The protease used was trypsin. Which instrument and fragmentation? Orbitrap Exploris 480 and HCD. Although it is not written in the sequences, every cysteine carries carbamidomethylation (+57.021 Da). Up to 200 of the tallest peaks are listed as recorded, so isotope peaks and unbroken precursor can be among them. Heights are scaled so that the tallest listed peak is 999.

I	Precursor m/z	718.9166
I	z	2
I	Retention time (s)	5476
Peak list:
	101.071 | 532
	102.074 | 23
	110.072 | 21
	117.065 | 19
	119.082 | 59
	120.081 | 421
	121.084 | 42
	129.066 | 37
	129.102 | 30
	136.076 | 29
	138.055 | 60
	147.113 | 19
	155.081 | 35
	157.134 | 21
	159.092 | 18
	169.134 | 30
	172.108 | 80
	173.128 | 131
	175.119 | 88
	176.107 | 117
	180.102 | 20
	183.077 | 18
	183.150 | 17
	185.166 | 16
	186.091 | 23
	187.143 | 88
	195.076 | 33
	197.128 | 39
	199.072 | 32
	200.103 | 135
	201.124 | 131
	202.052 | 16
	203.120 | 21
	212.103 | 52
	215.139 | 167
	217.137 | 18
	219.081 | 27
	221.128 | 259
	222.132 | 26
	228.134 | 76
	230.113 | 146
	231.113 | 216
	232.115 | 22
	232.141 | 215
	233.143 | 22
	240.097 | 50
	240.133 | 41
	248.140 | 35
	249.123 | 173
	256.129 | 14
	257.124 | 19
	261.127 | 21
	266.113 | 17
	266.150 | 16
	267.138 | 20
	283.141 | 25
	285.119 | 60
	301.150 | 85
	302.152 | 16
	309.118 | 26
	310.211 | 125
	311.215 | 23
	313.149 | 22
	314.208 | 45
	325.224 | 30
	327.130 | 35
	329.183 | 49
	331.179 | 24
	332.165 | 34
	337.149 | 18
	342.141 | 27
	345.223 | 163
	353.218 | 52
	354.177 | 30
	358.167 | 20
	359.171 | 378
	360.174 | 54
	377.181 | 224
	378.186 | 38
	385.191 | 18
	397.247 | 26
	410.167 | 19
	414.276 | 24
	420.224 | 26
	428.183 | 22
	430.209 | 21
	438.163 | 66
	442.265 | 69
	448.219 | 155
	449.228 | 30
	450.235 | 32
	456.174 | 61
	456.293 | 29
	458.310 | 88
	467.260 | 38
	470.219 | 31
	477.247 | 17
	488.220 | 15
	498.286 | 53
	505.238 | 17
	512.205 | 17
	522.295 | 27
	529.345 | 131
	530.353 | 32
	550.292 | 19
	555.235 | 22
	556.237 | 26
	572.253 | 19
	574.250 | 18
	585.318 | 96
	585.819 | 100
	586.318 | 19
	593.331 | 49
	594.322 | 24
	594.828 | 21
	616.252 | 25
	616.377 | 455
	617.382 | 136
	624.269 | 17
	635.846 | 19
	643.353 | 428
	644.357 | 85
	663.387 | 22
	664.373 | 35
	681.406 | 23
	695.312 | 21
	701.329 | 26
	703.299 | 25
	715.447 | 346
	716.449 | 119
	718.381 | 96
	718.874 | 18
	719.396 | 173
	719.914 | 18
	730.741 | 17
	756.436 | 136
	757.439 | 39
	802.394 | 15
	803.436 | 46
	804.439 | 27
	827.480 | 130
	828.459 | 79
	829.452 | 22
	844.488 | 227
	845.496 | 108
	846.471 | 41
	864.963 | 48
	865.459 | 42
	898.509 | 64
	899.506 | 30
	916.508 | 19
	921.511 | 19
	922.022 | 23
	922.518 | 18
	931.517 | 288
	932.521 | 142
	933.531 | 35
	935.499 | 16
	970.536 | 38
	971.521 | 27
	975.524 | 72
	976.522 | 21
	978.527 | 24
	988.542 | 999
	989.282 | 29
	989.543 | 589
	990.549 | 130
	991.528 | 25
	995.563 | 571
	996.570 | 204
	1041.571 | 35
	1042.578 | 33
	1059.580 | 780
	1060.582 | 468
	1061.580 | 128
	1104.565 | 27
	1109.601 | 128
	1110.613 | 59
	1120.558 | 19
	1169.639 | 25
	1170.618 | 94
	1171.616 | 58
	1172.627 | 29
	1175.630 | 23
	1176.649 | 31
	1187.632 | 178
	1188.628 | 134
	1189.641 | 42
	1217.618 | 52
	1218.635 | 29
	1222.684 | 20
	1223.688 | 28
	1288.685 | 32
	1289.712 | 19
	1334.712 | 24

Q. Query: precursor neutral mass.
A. 1435.819 Da, obtained as 2 × (m/z − 1.00728).

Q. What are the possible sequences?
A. LTINPAALPAAATGR
Probability: 99%

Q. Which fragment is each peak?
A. 175.12 -> y1; 187.14 -> a2; 197.13 -> b2-H2O; 212.10 -> int ATG-H2O; 215.14 -> b2; 230.11 -> int ATG; 232.14 -> y2; 233.14 -> y2 iso1; 240.13 -> int PAA; 283.14 -> int NPA; 301.15 -> int AATG; 302.15 -> int AATG iso1; 310.21 -> b3-H2O; 311.22 -> b3-H2O iso1; 329.18 -> int TIN; 353.22 -> int PAAL; 354.18 -> int NPAA; 442.27 -> b4; 498.29 -> y11²⁺; 522.30 -> b5-NH3; 593.33 -> b6-NH3; 643.35 -> y7; 644.36 -> y7 iso1; 663.39 -> b7-H2O; 664.37 -> b7-NH3; 756.44 -> y8; 757.44 -> y8 iso1; 827.48 -> y9; 898.51 -> y10; 899.51 -> y10 iso1; 978.53 -> y11-NH3; 995.56 -> y11; 996.57 -> y11 iso1; 1109.60 -> y12; 1110.61 -> y12 iso1; 1222.68 -> y13; 1223.69 -> y13 iso1

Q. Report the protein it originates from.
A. Filamentous hemagglutinin adherence factor (RL4382, Q1MB16, Rhizobium johnstonii), residues 492 to 506; it is shared, with other genes numbering 1.

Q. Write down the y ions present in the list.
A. y1, y2, y7, y8, y9, y10, y11, y12 and y13.

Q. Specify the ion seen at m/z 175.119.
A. mz=175.119; ion=y1; description=the last residue (R), charge 1+

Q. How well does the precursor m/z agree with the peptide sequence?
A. Referenced to the computed m/z of 718.9146, the error is +2.7 ppm.